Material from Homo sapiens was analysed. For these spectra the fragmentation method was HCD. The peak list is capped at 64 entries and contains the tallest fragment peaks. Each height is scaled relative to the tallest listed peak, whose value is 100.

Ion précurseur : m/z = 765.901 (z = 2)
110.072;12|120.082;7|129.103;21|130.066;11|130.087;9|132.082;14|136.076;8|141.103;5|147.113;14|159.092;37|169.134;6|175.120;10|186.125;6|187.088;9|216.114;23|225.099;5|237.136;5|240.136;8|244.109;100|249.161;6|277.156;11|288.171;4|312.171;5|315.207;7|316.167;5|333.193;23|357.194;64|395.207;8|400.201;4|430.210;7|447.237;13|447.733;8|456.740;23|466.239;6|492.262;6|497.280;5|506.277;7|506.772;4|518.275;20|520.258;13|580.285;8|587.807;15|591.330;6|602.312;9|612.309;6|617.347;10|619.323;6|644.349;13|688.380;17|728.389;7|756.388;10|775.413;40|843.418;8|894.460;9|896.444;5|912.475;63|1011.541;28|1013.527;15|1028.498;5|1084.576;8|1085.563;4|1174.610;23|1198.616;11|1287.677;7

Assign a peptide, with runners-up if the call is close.
GWLYVHSAVANWK
Conf.: 0.99
Runners-up: none in contention

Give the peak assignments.
110.072 (imm H) | 129.103 (y1-18) | 130.087 (y1-17) | 136.076 (imm Y) | 147.113 (y1) | 159.092 (imm W) | 216.114 (a2) | 225.099 (internal HS) | 237.136 (internal VH) | 244.109 (b2) | 249.161 (internal LY-28) | 277.156 (internal LY) | 316.167 (y2-17) | 333.193 (y2) | 357.194 (b3) | 395.207 (internal VHSA) | 400.201 (internal YVH) | 430.210 (y3-17) | 447.237 (y3) | 447.733 (y8-18^2+) | 456.740 (y8^2+) | 492.262 (a4) | 506.277 (y9^2+) | 518.275 (y4) | 520.258 (b4) | 587.807 (y10^2+) | 591.330 (a5) | 617.347 (y5) | 619.323 (b5) | 644.349 (y11^2+) | 688.380 (y6) | 728.389 (y12-18^2+) | 756.388 (b6) | 775.413 (y7) | 843.418 (b7) | 894.460 (y8-18) | 896.444 (b8-18) | 912.475 (y8) | 1011.541 (y9) | 1013.527 (b9) | 1174.610 (y10) | 1198.616 (b11)